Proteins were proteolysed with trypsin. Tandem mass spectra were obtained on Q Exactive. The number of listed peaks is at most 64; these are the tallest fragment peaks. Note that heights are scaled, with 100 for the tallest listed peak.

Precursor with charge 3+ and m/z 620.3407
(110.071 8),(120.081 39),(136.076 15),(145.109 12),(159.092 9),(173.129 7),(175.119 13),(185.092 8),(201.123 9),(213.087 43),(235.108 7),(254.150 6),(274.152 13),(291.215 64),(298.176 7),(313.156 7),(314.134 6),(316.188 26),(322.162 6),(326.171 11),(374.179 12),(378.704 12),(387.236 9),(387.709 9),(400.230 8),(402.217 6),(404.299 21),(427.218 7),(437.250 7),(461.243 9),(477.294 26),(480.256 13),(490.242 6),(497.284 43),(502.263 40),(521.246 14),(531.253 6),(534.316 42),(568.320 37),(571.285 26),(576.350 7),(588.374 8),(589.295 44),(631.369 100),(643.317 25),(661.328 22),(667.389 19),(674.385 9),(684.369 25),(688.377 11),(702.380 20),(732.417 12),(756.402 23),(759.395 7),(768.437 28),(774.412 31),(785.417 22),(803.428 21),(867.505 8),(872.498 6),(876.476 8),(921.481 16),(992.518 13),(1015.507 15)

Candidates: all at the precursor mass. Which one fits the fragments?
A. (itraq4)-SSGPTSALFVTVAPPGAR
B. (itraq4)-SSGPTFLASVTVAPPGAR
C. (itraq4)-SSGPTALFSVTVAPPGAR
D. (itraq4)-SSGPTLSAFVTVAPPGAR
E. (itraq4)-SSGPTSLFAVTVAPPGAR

E, that is, (itraq4)-SSGPTSLFAVTVAPPGAR.

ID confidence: 99%
Fragment annotation: {"175.119": "y1", "400.230": "y4", "497.284": "y5", "568.320": "y6", "667.389": "y7", "768.437": "y8", "867.505": "y9", "661.328": "b6", "774.412": "b7", "921.481": "b8", "992.518": "b9", "480.256": "y5-NH3", "643.317": "b6-H2O", "756.402": "b7-H2O", "120.081": "imm(F)", "145.109": "cleaved tag"}